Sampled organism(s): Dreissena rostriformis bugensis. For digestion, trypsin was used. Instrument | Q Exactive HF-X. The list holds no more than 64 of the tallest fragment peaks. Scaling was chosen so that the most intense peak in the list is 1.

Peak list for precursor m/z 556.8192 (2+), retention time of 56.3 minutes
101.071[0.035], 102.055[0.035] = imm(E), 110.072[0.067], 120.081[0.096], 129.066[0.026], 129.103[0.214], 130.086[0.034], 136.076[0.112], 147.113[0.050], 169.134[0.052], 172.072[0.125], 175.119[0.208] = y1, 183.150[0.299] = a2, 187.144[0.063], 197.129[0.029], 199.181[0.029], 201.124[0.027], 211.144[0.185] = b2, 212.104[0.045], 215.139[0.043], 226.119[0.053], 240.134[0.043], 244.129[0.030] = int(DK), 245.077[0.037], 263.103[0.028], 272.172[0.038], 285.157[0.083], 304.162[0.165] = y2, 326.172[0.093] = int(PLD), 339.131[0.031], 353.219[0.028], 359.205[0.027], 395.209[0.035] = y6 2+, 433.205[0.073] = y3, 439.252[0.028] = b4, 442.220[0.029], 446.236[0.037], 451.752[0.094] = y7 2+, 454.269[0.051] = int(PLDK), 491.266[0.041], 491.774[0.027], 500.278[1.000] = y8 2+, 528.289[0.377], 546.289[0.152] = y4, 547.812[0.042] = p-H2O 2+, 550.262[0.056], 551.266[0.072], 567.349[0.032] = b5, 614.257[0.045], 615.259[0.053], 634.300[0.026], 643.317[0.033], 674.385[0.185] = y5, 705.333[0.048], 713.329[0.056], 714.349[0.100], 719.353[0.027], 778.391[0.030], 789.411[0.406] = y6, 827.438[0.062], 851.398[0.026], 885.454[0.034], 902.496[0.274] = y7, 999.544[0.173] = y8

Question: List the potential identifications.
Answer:
- IPLDKIEER [almost certain]

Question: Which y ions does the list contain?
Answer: y1, y2, y3, y4, y5, y6, y7 and y8.

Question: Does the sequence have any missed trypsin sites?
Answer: The enzyme failed to cut after K5, giving a count of 1.

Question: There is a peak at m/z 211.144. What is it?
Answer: m/z 211.144 = b2; the first 2 residues (IP), charge 1+.